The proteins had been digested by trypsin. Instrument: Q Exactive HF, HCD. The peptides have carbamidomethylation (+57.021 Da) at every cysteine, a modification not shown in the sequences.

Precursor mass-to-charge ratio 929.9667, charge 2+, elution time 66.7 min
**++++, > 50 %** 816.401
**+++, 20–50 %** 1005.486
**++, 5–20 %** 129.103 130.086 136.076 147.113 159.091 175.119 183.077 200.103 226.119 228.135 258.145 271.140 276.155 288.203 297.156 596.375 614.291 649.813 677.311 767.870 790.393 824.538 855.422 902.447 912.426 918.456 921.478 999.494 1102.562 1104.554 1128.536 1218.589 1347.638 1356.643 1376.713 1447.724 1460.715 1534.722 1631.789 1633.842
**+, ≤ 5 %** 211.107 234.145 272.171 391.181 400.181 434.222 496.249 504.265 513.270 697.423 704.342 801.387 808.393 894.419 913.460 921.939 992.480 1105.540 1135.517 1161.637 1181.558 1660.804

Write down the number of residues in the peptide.
The peptide is 16 residues long.

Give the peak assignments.
* 147.11 = y1
* 276.16 = y2
* 391.18 = y3
* 504.27 = y4
* 704.34 = y6
* 1181.56 = y10
* 1534.72 = y13
* 767.87 = y13^2+
* 1631.79 = y14
* 816.40 = y14^2+
* 228.14 = b2
* 129.10 = y1-H2O
* 130.09 = y1-NH3
* 258.15 = y2-H2O
* 211.11 = b2-NH3
* 136.08 = immonium Y

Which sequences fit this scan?
VQPPQQNYSLAELDEK
Assignment confidence: confident, 99%
Alternatives: n/a

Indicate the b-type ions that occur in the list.
b2.